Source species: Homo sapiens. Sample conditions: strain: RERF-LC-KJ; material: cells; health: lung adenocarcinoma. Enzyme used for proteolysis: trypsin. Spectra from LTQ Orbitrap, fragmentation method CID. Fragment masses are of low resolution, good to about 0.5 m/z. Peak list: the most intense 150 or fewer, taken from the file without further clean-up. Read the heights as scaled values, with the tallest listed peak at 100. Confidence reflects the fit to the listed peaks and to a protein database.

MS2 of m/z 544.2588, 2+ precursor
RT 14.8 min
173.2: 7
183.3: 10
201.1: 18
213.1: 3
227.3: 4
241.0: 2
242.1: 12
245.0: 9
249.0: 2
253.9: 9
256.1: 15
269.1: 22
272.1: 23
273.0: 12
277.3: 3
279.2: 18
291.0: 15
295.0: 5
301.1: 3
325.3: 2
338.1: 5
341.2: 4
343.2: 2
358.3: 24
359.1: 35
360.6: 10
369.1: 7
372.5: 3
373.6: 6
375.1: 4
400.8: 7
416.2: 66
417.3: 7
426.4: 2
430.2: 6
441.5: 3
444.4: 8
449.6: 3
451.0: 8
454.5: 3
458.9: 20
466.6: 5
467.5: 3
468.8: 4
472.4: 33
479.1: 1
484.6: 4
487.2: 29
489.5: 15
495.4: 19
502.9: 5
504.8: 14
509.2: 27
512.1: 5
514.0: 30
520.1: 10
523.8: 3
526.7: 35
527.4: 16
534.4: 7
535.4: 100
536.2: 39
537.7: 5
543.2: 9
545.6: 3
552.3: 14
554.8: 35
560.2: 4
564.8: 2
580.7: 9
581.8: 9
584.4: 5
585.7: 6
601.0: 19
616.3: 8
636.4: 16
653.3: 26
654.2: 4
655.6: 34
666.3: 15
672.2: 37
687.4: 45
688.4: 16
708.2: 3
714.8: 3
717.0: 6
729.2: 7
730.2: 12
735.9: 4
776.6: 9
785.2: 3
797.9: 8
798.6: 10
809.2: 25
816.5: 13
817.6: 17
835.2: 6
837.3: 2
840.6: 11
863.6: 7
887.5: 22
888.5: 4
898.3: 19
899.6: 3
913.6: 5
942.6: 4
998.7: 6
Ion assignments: 359.1 [y3 +SPR], 416.2 [y4 +G], 487.2 [y5 +A], 616.3 [y6 +E], 687.4 [y7 +A], 887.5 [y9 +AE], 201.1 [b2 +AE], 472.4 [b5 +AEA], 672.2 [b7 +EA], 729.2 [b8 +G], 341.2 [y3-H2O], 173.2 [a2], 272.1 [b3 or y2], 816.5 [y8 or b9], 535.4 [precursor-H2O 2+], 417.3 [y4 iso1], 688.4 [y7 iso1], 888.5 [y9 iso1]
Shortlist:
  AEAEAEAGSPR 99%
Mods: none
Molecular formula: C43H70N14O19
Monoisotopic mass: 1086.4942 Da
Share of listed intensity explained: 35%
Bonds covered: 6 of 10
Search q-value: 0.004
Protein's organism: Homo sapiens
Observed mass: 1086.503 Da
Stretches of unproven order: A1-E2, A3-E4, S9-R11